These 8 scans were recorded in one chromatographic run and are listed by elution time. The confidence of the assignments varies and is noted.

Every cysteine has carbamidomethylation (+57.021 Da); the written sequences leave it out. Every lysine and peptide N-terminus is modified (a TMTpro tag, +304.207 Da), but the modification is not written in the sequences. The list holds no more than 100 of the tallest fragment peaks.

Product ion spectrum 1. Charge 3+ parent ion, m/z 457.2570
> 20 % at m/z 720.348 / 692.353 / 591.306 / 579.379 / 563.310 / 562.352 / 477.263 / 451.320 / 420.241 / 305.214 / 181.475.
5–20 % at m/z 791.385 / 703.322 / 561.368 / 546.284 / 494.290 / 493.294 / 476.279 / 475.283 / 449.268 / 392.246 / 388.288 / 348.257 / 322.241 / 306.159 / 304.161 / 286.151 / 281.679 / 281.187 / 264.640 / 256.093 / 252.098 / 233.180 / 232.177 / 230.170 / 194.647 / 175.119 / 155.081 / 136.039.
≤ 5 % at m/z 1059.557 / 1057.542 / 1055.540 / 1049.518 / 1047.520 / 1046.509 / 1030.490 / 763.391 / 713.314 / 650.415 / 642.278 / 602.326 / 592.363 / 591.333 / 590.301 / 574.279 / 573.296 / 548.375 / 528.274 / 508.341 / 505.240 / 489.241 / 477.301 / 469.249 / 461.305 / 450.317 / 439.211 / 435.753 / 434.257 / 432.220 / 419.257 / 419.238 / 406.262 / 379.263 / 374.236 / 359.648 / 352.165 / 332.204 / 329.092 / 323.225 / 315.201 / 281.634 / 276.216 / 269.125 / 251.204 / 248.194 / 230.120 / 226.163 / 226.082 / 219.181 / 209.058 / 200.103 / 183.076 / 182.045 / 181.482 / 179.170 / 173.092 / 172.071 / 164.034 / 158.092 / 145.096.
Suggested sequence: N(deam)GNEAQK, probability 98%
Peak identities: internal-GN 172.071, internal-AQ 200.103, y1^2+ 226.163, y2-NH3^2+ 281.679, whole tag 305.214, a1 392.246, b1 420.241, a2 449.268, y1 451.320, b2 477.263, y2-H2O 561.368, y2-NH3 562.352, a3 563.310, b3-H2O 573.296, b3-NH3 574.279, y2 579.379, b3 591.306, y3 650.415, a4 692.353, b4-NH3 703.322, b4 720.348, a5 763.391, b5 791.385

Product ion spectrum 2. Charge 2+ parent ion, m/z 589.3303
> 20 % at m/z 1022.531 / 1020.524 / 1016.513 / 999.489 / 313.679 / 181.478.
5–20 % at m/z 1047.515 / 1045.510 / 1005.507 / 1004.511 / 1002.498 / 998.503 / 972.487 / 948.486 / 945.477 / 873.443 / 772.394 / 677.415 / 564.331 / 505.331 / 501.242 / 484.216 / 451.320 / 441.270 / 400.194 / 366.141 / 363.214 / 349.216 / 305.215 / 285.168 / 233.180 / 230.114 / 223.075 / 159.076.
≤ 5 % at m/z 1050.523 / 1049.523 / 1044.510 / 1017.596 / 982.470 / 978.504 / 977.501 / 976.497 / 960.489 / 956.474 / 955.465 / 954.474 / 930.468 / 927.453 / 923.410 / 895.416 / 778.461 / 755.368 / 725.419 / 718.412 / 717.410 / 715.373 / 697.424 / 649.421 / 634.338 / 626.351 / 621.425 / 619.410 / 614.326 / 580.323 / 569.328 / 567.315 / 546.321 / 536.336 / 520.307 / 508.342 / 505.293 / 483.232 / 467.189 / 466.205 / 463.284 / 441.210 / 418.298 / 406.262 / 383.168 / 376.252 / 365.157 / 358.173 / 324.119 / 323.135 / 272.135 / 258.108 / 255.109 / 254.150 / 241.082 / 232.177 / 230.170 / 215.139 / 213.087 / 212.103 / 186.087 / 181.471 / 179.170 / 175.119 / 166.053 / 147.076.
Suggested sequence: TGTLTQN(-nh3)R, probability 75%; else none of these, probability 25%
Peak identities: y1 175.119, y2-NH3 255.109, y2 272.135, whole tag 305.215, y3-NH3 383.168, y3 400.194, b1 406.262, b2 463.284, y4-H2O 483.232, y4-NH3 484.216, y4 501.242, a3 536.336, b3-H2O 546.321, b3 564.331, prec-H2O^2+ 580.323, y5 614.326, a4 649.421, b4 677.415, y6 715.373, y7-NH3 755.368, y7 772.394, b5 778.461

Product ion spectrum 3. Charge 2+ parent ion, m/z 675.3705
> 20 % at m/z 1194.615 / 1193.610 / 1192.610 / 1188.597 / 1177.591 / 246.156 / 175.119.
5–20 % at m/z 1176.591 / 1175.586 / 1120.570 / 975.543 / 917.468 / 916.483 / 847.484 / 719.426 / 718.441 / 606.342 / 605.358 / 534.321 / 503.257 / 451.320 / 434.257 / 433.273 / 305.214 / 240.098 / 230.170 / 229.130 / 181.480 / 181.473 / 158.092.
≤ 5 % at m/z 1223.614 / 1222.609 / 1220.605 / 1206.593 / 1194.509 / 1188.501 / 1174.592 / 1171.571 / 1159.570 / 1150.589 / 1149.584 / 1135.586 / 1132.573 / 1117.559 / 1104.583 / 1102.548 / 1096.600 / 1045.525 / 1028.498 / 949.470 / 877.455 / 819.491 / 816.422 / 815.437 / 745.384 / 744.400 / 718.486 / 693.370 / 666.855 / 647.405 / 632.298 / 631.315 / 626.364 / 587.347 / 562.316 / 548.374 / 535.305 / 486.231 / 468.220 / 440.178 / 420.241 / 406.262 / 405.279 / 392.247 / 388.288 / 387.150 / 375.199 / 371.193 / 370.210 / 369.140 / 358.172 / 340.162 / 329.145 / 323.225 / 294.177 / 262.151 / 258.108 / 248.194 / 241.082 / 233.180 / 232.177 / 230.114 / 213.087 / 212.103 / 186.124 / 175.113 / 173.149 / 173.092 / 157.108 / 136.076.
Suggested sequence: QTALQ(deam)QEAR, probability 98%
Peak identities: y1-H2O 157.108, y1-NH3 158.092, y1 175.119, y2-NH3 229.130, y2 246.156, whole tag 305.214, internal-QEA 329.145, y3-NH3 358.172, internal-Q(deam)QE-H2O 369.140, internal-LQ(deam)Q 371.193, y3 375.199, internal-Q(deam)QE 387.150, a1 405.279, b1 433.273, y4-NH3 486.231, y4 503.257, b2 534.321, b3-H2O 587.347, b3 605.358, y5 632.298, prec-NH3^2+ 666.855, b4 718.441, y6 745.384, y7 816.422, a5 819.491, b5 847.484, y8 917.468, b6 975.543, b7 1104.583

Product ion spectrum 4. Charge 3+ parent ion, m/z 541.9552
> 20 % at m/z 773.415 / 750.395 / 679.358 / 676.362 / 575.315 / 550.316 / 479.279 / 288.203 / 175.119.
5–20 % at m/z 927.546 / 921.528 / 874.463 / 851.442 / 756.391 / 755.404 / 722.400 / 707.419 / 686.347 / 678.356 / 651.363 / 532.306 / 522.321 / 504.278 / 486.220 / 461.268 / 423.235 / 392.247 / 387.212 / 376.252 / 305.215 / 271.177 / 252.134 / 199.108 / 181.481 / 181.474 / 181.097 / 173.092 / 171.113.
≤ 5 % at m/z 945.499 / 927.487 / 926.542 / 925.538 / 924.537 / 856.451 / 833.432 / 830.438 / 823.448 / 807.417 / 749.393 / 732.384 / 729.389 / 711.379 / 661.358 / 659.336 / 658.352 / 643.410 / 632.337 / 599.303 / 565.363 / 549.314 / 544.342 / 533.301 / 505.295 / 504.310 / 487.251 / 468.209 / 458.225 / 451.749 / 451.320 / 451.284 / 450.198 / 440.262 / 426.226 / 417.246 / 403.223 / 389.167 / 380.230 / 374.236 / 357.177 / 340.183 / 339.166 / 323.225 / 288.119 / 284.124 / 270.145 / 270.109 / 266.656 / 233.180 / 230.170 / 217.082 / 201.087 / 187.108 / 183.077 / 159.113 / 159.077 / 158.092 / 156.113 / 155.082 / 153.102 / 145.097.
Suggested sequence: SSAEATPTASEIR, probability 99%
Peak identities: internal-AT-CO 145.097, internal-AT-H2O 155.082, y1-NH3 158.092, internal-SA 159.077, internal-TP-CO 171.113, internal-AT 173.092, y1 175.119, internal-TP-H2O 181.097, internal-AE-H2O 183.077, internal-TP 199.108, internal-AE 201.087, internal-SE 217.082, internal-ATP-H2O 252.134, internal-SAE-H2O 270.109, internal-ATP 270.145, y2-NH3 271.177, internal-SAE 288.119, y2 288.203, whole tag 305.215, internal-PTAS 357.177, y7^2+ 387.212, internal-TASE 389.167, b1 392.247, y3 417.246, a2 451.284, b2-H2O 461.268, b2 479.279, internal-PTASE 486.220, y4-NH3 487.251, y4 504.278, a3 522.321, b3-H2O 532.306, b3 550.316, y5 575.315, internal-PTASEI 599.303, a4 651.363, y6-H2O 658.352, y6-NH3 659.336, y6 676.362, b4 679.358, a5 722.400, b5-H2O 732.384, b5 750.395, y7-H2O 755.404, y7-NH3 756.391, y7 773.415, a6 823.448, b6-H2O 833.432, b6 851.442, y8-H2O 856.451, y8 874.463, y9-H2O 927.487, y9 945.499

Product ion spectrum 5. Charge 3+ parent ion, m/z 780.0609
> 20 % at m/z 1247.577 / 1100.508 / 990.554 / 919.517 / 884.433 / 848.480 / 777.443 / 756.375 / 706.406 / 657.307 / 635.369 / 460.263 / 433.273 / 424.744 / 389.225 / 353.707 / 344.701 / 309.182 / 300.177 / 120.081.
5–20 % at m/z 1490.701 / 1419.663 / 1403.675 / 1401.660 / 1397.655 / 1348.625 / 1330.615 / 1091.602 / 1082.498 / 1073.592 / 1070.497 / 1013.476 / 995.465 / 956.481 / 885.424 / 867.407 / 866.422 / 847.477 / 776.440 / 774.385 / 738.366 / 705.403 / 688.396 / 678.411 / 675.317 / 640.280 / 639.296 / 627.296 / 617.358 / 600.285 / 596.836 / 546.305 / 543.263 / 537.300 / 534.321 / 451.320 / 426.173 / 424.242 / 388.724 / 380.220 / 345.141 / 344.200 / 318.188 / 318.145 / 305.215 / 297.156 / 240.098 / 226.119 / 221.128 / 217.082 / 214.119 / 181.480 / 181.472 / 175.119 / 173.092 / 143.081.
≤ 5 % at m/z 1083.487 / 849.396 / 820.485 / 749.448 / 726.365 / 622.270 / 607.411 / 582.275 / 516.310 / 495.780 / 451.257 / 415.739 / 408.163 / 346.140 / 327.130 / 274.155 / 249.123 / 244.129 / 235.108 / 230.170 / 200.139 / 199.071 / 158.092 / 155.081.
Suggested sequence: QTTAAAAATFSEQVGGGS(-h2o)GGAGR, probability 80%; else none of these, probability 20%
Peak identities: Imm-F 120.081, internal-AA 143.081, internal-TA-H2O 155.081, y1-NH3 158.092, internal-TA 173.092, y1 175.119, internal-SE-H2O 199.071, internal-AAA 214.119, internal-SE 217.082, internal-TF-CO 221.128, internal-TAA-H2O 226.119, internal-FS 235.108, internal-TAA 244.129, internal-TF 249.123, whole tag 305.215, internal-SEQ-H2O 327.130, internal-SEQ 345.141, b1 433.273, b2-H2O 516.310, b2 534.321, y7 543.263, y8-H2O 582.275, y8 600.285, b3-H2O 617.358, b3 635.369, y9-H2O 639.296, y9-NH3 640.280, y9 657.307, a4 678.411, b4-H2O 688.396, b4 706.406, y10-H2O 738.366, a5 749.448, y10 756.375, prec-NH3^3+ 774.385, b5 777.443, a6 820.485, b6 848.480, y11-H2O 866.422, y11-NH3 867.407, y11 884.433, b7 919.517, b8 990.554, y12-H2O 995.465, y12 1013.476, b9-H2O 1073.592, y13-H2O 1082.498, y13-NH3 1083.487, b9 1091.602, y13 1100.508, y14 1247.577, y15-H2O 1330.615, y15 1348.625, y16-H2O 1401.660, y16 1419.663, y17 1490.701

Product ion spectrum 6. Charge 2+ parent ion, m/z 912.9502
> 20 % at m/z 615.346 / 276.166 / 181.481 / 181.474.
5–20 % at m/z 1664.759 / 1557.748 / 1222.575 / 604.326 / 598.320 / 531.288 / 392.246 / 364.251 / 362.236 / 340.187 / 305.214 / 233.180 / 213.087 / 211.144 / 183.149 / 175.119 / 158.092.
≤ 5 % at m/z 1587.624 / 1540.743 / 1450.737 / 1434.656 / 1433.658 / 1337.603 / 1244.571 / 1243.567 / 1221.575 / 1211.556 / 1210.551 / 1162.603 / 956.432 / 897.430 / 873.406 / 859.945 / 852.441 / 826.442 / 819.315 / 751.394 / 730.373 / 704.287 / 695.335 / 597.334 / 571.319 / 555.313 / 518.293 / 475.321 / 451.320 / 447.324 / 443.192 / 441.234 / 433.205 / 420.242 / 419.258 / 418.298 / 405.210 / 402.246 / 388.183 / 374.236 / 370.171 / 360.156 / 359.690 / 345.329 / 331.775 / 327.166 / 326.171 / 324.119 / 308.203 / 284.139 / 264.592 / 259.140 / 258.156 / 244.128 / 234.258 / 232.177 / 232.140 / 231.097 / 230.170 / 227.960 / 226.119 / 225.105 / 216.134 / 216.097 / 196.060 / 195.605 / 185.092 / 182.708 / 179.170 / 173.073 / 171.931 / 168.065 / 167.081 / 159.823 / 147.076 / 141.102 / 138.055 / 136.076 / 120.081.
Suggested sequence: SPDFTNEN(deam)PLETR, probability 99%
Peak identities: Imm-F 120.081, y1-NH3 158.092, y1 175.119, internal-PL-CO 183.149, internal-PD-CO 185.092, internal-PL 211.144, internal-PD 213.087, internal-TN 216.097, internal-ET 231.097, y2-H2O 258.156, y2-NH3 259.140, y2 276.166, whole tag 305.214, internal-N(deam)PL 326.171, internal-PLE 340.187, internal-PDF 360.156, a1 364.251, y3-NH3 388.183, b1 392.246, y3 405.210, internal-PLET 441.234, y4 518.293, y5-H2O 597.334, y5-NH3 598.320, b3 604.326, y5 615.346, internal-PDFTNE 704.287, y6 730.373, b4 751.394, b5 852.441, y8-NH3 956.432, b8 1210.551, b8 isotope 1211.556, y10 1221.575, y12 1433.658

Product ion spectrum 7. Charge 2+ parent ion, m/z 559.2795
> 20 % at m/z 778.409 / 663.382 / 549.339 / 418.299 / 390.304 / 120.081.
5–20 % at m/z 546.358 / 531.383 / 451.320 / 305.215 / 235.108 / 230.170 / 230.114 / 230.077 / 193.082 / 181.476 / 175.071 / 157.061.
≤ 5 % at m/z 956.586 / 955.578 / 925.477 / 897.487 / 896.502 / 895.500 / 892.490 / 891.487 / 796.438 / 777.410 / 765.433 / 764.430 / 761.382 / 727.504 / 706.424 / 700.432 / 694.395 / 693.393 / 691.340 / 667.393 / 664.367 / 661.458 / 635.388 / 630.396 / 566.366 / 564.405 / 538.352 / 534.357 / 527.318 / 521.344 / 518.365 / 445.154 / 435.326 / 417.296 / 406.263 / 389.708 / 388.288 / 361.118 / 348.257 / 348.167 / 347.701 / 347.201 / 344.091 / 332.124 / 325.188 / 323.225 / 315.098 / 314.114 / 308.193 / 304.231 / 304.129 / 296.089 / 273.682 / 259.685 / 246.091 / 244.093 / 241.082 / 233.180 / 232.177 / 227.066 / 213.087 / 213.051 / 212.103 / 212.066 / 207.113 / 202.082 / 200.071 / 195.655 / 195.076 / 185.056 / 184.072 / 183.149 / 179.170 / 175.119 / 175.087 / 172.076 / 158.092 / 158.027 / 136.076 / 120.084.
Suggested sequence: LMNDFSS, probability 80%; else none of these, probability 20%
Peak identities: Imm-F 120.081, y2-H2O 175.071, y2 193.082, internal-ND-CO 202.082, internal-FS-CO 207.113, internal-ND 230.077, internal-FS 235.108, internal-MN 246.091, whole tag 305.215, internal-MND 361.118, a1 390.304, b1 418.299, a2 521.344, b2 549.339, a3 635.388, b3 663.382, b4-NH3 761.382, b4 778.409, a5 897.487, b5 925.477

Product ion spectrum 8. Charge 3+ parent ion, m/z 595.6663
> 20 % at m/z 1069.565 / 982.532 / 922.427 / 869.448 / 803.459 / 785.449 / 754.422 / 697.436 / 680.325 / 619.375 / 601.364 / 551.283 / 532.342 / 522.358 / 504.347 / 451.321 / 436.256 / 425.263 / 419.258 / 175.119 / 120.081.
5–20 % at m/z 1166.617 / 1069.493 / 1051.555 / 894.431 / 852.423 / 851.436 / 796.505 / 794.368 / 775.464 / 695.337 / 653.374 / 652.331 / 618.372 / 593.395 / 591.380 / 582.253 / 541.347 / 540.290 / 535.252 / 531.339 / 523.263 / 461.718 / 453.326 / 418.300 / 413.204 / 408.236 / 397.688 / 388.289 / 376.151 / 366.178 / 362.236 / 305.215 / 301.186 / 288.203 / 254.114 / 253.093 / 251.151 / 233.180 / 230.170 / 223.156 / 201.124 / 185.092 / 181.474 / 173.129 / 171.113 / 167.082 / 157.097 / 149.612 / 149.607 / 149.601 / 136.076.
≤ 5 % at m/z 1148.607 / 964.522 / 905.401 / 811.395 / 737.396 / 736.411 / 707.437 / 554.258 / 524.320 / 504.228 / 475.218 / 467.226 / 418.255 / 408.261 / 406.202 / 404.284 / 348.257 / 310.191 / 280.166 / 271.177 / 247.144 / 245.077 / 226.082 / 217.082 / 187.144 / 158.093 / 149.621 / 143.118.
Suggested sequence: GGLSPSIDTLDHIR, probability 99%
Peak identities: internal-GL-CO 143.118, internal-SP-CO 157.097, y1-NH3 158.093, internal-SP-H2O 167.082, internal-GL 171.113, internal-LS-CO 173.129, y1 175.119, internal-SP 185.092, internal-LS 201.124, internal-DT 217.082, internal-HI-CO 223.156, internal-HI 251.151, internal-DH 253.093, y2-NH3 271.177, y2 288.203, whole tag 305.215, b1 362.236, internal-LDH 366.178, y3-NH3 408.236, internal-PSID 413.204, b2 419.258, y3 425.263, internal-TLDH 467.226, a3 504.347, y4-NH3 523.263, b3 532.342, y4 540.290, a4 591.380, b4-H2O 601.364, b4 619.375, y5 653.374, y6-H2O 736.411, y6-NH3 737.396, y6 754.422, a6 775.464, b6-H2O 785.449, b6 803.459, y7-H2O 851.436, y7-NH3 852.423, y7 869.448, y8-H2O 964.522, y8 982.532, y9-H2O 1051.555, y9 1069.565, y10-H2O 1148.607, y10 1166.617

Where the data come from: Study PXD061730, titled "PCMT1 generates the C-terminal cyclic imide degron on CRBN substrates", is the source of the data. Species in the dataset: Homo sapiens and Mus musculus. The study tests whether the enzyme PCMT1 forms the C-terminal cyclic imide degron recognised by cereblon (CRBN), and how PCMT1 and CRBN regulate substrates such as GLUL and PPA1. The deposited runs are high-pH fractions of one TMT-multiplexed proteome of hippocampus from wild-type and Crbn knockout mice, with 4 mice per genotype. Urea lysis, reduction and alkylation, methanol-chloroform precipitation, Lys-C/trypsin digestion, TMTpro 16-plex labelling, high-pH reverse-phase fractionation into 20 pooled fractions, LC-MS/MS on an Orbitrap Eclipse. Experimental condition: run type: fraction series; material: hippocampus; tmt channels: wild type and Crbn knockout mice (4 each); fraction: 7. The enzyme used for digestion was trypsin. The measurements used Orbitrap Eclipse as the mass spectrometer and HCD for fragmentation.